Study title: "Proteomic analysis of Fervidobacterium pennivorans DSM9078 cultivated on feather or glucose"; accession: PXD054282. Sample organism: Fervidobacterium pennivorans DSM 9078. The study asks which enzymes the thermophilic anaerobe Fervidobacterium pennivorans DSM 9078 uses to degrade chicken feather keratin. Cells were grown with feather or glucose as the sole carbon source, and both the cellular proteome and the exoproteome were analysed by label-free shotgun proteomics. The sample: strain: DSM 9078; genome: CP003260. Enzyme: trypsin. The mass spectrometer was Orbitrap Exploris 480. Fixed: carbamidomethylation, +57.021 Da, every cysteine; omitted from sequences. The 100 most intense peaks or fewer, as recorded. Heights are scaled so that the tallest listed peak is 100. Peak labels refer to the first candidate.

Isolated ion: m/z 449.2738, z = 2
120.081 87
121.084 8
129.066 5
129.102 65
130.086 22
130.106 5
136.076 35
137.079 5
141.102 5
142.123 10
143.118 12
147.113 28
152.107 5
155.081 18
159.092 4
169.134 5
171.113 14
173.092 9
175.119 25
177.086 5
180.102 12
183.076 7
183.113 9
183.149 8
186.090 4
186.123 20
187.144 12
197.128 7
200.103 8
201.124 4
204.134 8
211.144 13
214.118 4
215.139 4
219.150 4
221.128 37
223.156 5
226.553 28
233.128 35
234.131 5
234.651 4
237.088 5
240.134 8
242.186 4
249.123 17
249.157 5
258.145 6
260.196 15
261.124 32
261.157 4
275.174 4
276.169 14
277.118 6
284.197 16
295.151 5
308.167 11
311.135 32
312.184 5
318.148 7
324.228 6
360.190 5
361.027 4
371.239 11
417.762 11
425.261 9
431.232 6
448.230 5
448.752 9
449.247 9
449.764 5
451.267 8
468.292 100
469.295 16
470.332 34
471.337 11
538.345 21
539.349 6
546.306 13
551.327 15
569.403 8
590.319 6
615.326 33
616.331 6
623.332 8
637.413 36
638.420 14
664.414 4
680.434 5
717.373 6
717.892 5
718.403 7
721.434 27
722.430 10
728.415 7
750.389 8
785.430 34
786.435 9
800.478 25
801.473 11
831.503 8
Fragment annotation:
136.076 immonium Y
137.079 immonium Y isotope
175.119 y1
233.128 a2
234.131 a2 isotope
261.124 b2
295.151 y2-NH3
360.190 b3
425.261 y3
538.345 y4
539.349 y4 isotope
637.413 y5
638.420 y5 isotope
800.478 y6
Likeliest peptide: PYVLIHR - highly likely
Mods: none; Molecular formula: C43H68N12O9; Calculated mass: 896.5232 Da; Explained intensity: 19%; Cleavages seen: 5 of 6; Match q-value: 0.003; Precursor neutral mass: 896.533 Da; Termini: one end was not made by the enzyme